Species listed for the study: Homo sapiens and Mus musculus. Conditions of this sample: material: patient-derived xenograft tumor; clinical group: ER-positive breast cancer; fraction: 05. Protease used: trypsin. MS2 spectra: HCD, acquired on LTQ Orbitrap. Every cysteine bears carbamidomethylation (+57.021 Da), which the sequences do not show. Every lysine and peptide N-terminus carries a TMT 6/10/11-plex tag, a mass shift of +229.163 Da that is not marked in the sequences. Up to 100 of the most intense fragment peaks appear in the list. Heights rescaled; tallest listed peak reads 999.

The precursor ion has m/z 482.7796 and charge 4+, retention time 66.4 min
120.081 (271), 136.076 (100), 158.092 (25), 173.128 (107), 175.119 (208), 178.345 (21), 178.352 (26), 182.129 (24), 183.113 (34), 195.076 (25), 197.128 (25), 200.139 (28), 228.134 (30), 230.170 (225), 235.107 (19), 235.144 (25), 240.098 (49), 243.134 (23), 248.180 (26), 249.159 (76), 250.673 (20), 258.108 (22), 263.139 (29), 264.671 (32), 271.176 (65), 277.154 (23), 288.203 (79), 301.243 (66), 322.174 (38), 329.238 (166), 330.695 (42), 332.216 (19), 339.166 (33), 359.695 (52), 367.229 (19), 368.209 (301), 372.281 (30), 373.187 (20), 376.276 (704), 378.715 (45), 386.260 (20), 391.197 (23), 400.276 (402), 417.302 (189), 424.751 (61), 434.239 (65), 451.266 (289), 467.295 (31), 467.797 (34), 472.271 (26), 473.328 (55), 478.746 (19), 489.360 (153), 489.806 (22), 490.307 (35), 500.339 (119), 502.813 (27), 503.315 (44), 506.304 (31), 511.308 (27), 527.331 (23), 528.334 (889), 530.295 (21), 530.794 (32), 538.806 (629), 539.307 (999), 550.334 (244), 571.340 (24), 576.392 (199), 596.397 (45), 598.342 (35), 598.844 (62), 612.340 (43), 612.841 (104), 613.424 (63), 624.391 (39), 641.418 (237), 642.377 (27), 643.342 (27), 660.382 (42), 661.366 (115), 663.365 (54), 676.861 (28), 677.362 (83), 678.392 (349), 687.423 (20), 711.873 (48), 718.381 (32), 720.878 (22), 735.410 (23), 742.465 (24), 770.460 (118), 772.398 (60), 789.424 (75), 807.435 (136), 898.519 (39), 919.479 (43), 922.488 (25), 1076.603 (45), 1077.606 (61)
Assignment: HRPDLLDFESLK [99%]
Modified residues: only the fixed ones; Theoretical neutral mass: 1927.0933 Da; Error: -2.1 ppm; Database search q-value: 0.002; Observed mass: 1927.089 Da; Order taken from the database: R2-D4, L6-D7
Assigned peaks:
* 120.08 = F immonium
* 230.17 = intact tag
* 359.70 = b4-NH3^2
* 367.23 = b1
* 368.21 = b4^2
* 376.28 = y1
* 424.75 = b5^2
* 489.36 = y2
* 506.30 = b2-NH3
* 530.30 = b7-NH3^2
* 538.81 = b7^2
* 576.39 = y3
* 612.34 = b8^2
* 676.86 = b9^2
* 687.42 = y4-H2O
* 718.38 = b4-NH3
* 735.41 = b4
* 1076.60 = b7